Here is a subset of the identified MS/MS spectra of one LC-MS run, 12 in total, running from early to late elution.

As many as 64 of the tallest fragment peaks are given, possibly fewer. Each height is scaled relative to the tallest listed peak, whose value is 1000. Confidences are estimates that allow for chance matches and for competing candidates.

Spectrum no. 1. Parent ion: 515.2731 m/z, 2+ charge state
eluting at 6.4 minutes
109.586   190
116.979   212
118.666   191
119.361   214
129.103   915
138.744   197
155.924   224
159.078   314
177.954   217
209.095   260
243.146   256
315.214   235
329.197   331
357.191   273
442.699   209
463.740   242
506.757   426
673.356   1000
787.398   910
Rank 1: NKNPNVTDK (90%)
Mods: none
Chemical formula: C42H72N14O16
Share of listed intensity explained: 60%
Fragment assignments: y1-H2O (129.10) | b2 (243.15) | a3 (329.20) | b3 (357.19) | precursor-NH3++ (506.76) | y6 (673.36) | y7 (787.40)

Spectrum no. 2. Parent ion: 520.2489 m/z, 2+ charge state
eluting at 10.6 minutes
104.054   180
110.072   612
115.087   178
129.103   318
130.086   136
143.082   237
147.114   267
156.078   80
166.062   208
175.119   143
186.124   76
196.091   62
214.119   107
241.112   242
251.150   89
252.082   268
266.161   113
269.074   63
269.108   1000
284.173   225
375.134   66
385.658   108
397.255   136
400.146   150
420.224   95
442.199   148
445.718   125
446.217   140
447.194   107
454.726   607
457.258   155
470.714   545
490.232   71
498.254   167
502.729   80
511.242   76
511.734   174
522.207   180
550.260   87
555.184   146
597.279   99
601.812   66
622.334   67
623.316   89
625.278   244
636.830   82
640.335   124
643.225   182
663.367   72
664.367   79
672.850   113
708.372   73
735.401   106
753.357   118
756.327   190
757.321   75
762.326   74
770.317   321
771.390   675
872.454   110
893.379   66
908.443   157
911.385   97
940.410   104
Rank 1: MHMQDLHK (99%)
Mods: none
Chemical formula: C43H70N14O12S2
Share of listed intensity explained: 56%
Fragment assignments: imm(M) (104.05) | imm(H) (110.07) | y1-H2O (129.10) | y1-NH3 (130.09) | y1 (147.11) | a2 (241.11) | LH internal (251.15) | y2-H2O (266.16) | b2 (269.11) | y2 (284.17) | MQD internal (375.13) | y3 (397.26) | b3 (400.15) | y7-H2O++ (445.72) | y7-NH3++ (446.22) | b7++ (447.19) | y7++ (454.73) | precursor-H2O++ (511.24) | precursor-NH3++ (511.73) | y5-H2O (622.33) | y5-NH3 (623.32) | y5 (640.34) | b5 (643.23) | b6 (756.33) | y6 (771.39) | b7 (893.38) | y7 (908.44)

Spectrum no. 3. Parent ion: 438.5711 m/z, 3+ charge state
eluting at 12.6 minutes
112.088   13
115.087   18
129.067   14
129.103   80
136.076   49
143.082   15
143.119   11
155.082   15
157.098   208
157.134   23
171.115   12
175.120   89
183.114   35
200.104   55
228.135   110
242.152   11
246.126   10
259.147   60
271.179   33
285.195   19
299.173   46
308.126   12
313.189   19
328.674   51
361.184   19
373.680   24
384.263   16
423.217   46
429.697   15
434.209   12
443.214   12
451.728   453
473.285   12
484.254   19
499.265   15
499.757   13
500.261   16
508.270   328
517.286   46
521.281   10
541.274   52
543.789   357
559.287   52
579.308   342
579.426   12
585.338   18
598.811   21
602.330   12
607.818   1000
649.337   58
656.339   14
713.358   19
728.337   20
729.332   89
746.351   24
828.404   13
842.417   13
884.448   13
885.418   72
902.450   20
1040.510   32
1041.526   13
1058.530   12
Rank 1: VGAAIGVGGDRGER (99%)
Mods: none
Chemical formula: C53H92N20O19
Share of listed intensity explained: 85%
Fragment assignments: imm(R-NH3) (112.09) | AA-CO internal (115.09) | GA internal (129.07) | a2 (129.10) | AA internal (143.08) | IG-CO internal (143.12) | b2 (157.10) | IG internal (171.12) | y1 (175.12) | GAA internal (200.10) | b3 (228.14) | AIG internal (242.15) | y4++ (259.15) | a4 (271.18) | b4 (299.17) | GAAI internal (313.19) | y3 (361.18) | y7++ (373.68) | y8++ (423.22) | y9-NH3++ (443.21) | y9++ (451.73) | y10-NH3++ (499.76) | y4-NH3 (500.26) | y10++ (508.27) | y4 (517.29) | y11++ (543.79) | y12++ (579.31) | y13-H2O++ (598.81) | y13++ (607.82) | y7-NH3 (729.33) | y7 (746.35) | y8-NH3 (828.40) | y9-NH3 (885.42) | y9 (902.45)

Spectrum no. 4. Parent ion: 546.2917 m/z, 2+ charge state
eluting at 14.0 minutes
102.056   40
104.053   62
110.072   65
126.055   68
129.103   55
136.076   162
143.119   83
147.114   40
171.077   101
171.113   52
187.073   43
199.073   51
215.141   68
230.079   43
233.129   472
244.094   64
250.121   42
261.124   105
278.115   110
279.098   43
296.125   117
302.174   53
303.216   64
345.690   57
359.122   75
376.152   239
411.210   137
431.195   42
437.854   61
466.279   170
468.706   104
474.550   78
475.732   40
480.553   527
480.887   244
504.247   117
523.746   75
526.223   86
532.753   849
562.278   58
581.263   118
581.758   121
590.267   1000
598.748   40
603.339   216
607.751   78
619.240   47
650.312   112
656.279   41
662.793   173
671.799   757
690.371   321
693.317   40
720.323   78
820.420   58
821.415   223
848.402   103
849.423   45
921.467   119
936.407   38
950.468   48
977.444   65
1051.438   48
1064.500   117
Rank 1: AVTGLSDTATR (90%)
Mods: none
Chemical formula: C44H78N14O18
Share of listed intensity explained: 5%
Fragment assignments: a2 (143.12) | b2 (171.11) | y6 (650.31) | y8 (820.42) | y9 (921.47)

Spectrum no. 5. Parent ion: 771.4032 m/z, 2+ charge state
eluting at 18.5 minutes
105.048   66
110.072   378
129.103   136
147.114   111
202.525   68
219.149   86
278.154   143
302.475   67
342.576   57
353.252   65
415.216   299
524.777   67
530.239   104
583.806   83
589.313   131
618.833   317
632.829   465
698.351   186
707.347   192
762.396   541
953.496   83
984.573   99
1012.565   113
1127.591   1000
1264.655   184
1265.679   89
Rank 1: VFEGRPNIVDHMK (99%)
Mods: none
Chemical formula: C68H108N20O19S
Share of listed intensity explained: 81%
Fragment assignments: imm(H) (110.07) | y1-H2O (129.10) | y1 (147.11) | a2 (219.15) | y2 (278.15) | y3 (415.22) | y4 (530.24) | y10++ (583.81) | b5 (589.31) | b11++ (632.83) | b12++ (698.35) | precursor-H2O++ (762.40) | y8 (953.50) | a9 (984.57) | b9 (1012.57) | b10 (1127.59) | b11 (1264.66)

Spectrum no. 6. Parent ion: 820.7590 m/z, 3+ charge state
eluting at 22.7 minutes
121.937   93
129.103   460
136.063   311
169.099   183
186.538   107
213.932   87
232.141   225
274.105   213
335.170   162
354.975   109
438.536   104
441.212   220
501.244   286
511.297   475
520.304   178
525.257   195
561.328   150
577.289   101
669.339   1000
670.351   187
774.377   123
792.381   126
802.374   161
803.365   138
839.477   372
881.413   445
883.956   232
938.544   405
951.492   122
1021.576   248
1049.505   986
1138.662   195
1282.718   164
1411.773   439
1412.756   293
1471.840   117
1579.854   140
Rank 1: SGLSRPAAVVTVSGEPAPDPAPGDGR (90%)
Mods: none
Chemical formula: C104H170N32O37
Share of listed intensity explained: 70%
Fragment assignments: PA internal (169.10) | y2 (232.14) | SGE internal (274.11) | y7++ (335.17) | y9++ (441.21) | y5 (501.24) | b11-H2O++ (511.30) | b11++ (520.30) | y11++ (525.26) | b12-NH3++ (561.33) | y7 (669.34) | b9 (839.48) | y9 (881.41) | b10 (938.54) | b11-H2O (1021.58) | y11 (1049.51) | b12 (1138.66) | b14 (1282.72) | b15 (1411.77) | b17 (1579.85)

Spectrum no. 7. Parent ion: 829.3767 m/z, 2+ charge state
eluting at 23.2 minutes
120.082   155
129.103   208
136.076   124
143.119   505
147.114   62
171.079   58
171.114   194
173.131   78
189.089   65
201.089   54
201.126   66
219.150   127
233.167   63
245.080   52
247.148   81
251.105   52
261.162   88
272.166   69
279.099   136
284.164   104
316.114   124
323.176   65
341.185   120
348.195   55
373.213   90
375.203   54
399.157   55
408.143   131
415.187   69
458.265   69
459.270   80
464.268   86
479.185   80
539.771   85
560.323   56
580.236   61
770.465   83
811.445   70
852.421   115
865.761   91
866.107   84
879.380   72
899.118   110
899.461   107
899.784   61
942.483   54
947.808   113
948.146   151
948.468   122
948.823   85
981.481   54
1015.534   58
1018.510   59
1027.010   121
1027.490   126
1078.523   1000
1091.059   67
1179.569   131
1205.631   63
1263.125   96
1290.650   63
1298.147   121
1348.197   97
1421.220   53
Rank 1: YDEATPETTADFAAR (99%)
Mods: none
Chemical formula: C71H104N18O28
Share of listed intensity explained: 33%
Fragment assignments: imm(F) (120.08) | imm(Y) (136.08) | a2 (251.11) | b2 (279.10) | DEA internal (316.11) | b3 (408.14) | y4 (464.27) | b4 (479.19) | y10++ (539.77) | b5 (580.24) | y8 (852.42) | y9 (981.48) | y10 (1078.52) | y11 (1179.57)

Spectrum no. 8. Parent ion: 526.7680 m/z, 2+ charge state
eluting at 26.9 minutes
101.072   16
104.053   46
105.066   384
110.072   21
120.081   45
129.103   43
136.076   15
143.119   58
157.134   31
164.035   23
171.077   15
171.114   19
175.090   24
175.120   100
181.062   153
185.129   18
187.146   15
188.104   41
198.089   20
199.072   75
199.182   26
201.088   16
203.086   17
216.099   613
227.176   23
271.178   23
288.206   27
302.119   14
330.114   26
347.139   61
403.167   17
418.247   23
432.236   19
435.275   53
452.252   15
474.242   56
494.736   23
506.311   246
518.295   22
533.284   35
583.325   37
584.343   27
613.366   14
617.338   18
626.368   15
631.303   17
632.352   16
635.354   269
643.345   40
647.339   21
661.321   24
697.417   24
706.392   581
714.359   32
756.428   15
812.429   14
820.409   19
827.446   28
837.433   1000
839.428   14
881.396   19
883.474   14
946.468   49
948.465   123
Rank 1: SQMAEAFLR (99%)
Mods: none
Chemical formula: C45H73N13O14S
Share of listed intensity explained: 72%
Fragment assignments: imm(Q) (101.07) | imm(M) (104.05) | imm(F) (120.08) | MA-CO internal (175.09) | y1 (175.12) | a2 (188.10) | b2-H2O (198.09) | b2-NH3 (199.07) | AE internal (201.09) | MA internal (203.09) | b2 (216.10) | y2-NH3 (271.18) | y2 (288.21) | b3-NH3 (330.11) | b3 (347.14) | MAEA internal (403.17) | y3-NH3 (418.25) | y3 (435.28) | y8-H2O++ (474.24) | y4 (506.31) | y5-H2O (617.34) | y5 (635.35) | y6 (706.39) | y7-NH3 (820.41) | y7 (837.43) | y8-NH3 (948.47)

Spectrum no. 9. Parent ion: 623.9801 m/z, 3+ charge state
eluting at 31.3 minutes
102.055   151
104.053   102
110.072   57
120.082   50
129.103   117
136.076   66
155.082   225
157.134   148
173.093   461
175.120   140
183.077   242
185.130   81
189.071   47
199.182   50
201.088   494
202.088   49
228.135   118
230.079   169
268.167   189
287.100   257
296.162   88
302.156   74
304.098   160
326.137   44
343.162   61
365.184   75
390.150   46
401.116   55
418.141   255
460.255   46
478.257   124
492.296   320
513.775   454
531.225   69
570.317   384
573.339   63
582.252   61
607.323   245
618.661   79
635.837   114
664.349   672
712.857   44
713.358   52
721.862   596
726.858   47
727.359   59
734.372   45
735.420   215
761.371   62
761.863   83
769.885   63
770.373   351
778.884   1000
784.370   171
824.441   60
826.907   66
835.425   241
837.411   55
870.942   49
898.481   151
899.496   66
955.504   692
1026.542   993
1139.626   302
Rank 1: EAINDGMIAGYKDGFLR (99%)
Mods: none
Chemical formula: C82H128N22O26S
Share of listed intensity explained: 85%
Fragment assignments: a1 (102.06) | imm(M) (104.05) | imm(F) (120.08) | imm(Y) (136.08) | AI-CO internal (157.13) | a2 (173.09) | y1 (175.12) | b2-H2O (183.08) | AI internal (185.13) | GM internal (189.07) | b2 (201.09) | IN internal (228.14) | ND internal (230.08) | NDG internal (287.10) | b3-H2O (296.16) | GMI internal (302.16) | DGM internal (304.10) | IND internal (343.16) | NDGM internal (418.14) | y8++ (478.26) | y4 (492.30) | y9++ (513.78) | y10++ (570.32) | b6-H2O (582.25) | y5 (607.32) | y11++ (635.84) | y12++ (664.35) | y13-H2O++ (712.86) | y13-H2O++ isotope (713.36) | y13++ (721.86) | y6 (735.42) | y14-H2O++ (769.89) | y14-NH3++ (770.37) | y14++ (778.88) | y15-NH3++ (826.91) | y15++ (835.43) | y16++ (870.94) | y7 (898.48) | y8 (955.50) | y9 (1026.54) | y10 (1139.63)

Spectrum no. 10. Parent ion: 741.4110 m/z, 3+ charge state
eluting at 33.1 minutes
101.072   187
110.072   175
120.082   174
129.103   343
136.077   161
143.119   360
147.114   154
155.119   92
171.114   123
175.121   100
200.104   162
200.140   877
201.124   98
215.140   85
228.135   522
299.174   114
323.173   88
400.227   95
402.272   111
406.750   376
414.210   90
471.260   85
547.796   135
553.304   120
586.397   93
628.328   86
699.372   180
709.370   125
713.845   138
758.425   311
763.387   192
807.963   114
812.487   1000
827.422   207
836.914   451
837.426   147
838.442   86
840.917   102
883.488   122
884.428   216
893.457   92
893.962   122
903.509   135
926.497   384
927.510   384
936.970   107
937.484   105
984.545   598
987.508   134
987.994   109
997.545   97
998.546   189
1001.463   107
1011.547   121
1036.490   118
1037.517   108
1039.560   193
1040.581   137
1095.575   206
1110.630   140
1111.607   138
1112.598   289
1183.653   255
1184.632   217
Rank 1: NLADGKVEVLAQGDPEALAALK (99%)
Mods: none
Chemical formula: C97H164N26O33
Share of listed intensity explained: 56%
Fragment assignments: imm(Q) (101.07) | y1-H2O (129.10) | y1 (147.11) | AQ internal (200.10) | a2 (200.14) | b2 (228.14) | b3 (299.17) | y4 (402.27) | y8++ (406.75) | b8++ (414.21) | y11-H2O++ (547.80) | PEALAA internal (553.30) | y6 (586.40) | y8 (812.49) | b8 (827.42) | b9 (926.50) | y9 (927.51) | b19-H2O++ (937.48) | y10 (984.55) | b10 (1039.56) | y11-NH3 (1095.58) | b11 (1110.63) | precursor++ (1111.61) | y11 (1112.60) | y12 (1183.65)

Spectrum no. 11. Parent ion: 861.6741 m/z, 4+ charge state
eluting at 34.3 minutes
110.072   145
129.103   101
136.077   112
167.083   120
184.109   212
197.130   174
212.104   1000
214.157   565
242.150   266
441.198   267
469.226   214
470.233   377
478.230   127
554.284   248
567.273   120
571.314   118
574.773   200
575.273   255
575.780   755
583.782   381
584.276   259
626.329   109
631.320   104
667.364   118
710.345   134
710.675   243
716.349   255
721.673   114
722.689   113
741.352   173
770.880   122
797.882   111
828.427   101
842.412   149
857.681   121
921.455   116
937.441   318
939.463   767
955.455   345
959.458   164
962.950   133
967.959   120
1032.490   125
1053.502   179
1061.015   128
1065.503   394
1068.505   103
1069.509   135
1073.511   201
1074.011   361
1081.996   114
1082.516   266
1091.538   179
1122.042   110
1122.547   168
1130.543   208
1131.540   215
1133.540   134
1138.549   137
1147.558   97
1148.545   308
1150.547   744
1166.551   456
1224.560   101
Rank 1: QITDLLDAAGM[Oxidation]KYHVYDETIPNPTDENVHK (90%)
Mods: oxidation on M11
Chemical formula: C150H231N39O52S
Share of listed intensity explained: 51%
Fragment assignments: imm(H) (110.07) | y1-H2O (129.10) | imm(Y) (136.08) | PN-CO internal (184.11) | PN internal (212.10) | a2 (214.16) | b2 (242.15) | b4-NH3 (441.20) | y8++ (470.23) | b5-NH3 (554.28) | y10-NH3++ (567.27) | b5 (571.31) | y10++ (575.78) | y5 (626.33) | b6-NH3 (667.36) | b13-NH3++ (710.35) | y6 (741.35) | b15-NH3++ (828.43) | y7 (842.41) | y8-H2O (921.46) | y8 (939.46) | y9 (1053.50) | b19-H2O++ (1082.00) | b19-NH3++ (1082.52) | y10-NH3 (1133.54) | b20-H2O++ (1138.55) | b20++ (1147.56) | y10 (1150.55)

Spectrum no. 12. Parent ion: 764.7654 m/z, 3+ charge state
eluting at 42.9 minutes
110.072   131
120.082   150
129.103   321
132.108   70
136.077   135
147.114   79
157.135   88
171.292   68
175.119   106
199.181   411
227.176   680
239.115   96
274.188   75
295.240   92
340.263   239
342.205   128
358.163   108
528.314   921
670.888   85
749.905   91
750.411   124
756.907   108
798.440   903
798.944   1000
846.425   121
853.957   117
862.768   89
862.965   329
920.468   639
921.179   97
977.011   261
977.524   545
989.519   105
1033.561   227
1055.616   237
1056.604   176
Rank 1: LLLLDEPASGLDPASAVWLRR (90%)
Mods: none
Chemical formula: C104H170N28O30
Share of listed intensity explained: 72%
Fragment assignments: y1 (175.12) | a2 (199.18) | b2 (227.18) | b3 (340.26) | LLD internal (342.21) | LDE internal (358.16) | y9++ (528.31) | y12++ (670.89) | y14++ (749.91) | y14++ isotope (750.41) | y15++ (798.44) | y15++ isotope (798.94) | y16-H2O++ (853.96) | y16++ (862.97) | y17++ (920.47) | y18++ (977.01) | y19++ (1033.56) | y9 (1055.62)

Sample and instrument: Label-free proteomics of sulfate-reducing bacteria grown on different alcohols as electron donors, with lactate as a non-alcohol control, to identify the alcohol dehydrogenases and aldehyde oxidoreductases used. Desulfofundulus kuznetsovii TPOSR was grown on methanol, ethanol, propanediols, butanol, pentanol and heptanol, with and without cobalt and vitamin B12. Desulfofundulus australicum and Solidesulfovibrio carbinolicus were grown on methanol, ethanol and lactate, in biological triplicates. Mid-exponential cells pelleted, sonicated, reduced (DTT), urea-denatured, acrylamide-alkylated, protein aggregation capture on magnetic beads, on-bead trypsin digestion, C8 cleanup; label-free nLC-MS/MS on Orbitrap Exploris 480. Experimental condition: material: cells; genotype: wild type; treatment: electron donor: methanol; dose: 20 mM; medium: sulfate basal medium with cobalt and vitamin B12; time: mid-exponential phase. The protease used was trypsin. The peptide ions were fragmented by HCD; the mass spectrometer was Orbitrap Exploris 480.